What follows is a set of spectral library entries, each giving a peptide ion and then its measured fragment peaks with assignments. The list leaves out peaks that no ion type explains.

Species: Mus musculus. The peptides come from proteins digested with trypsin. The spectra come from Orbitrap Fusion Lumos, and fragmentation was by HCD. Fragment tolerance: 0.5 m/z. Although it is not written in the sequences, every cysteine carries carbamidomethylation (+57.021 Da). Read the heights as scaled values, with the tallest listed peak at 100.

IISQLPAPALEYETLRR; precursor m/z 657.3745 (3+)
<136.09, 3> imm(Y) / <175.12, 5> y1 / <199.20, 31> a2 / <227.25, 15> b2 / <424.28, 3> b4-H2O /
<442.29, 6> b4 / <555.42, 3> b5 / <708.58, 100> y12²⁺ / <765.19, 23> y13²⁺ / <829.18, 6> y14²⁺ /
<872.66, 90> y15²⁺ / <929.13, 8> y16²⁺
Match confidence: 0.99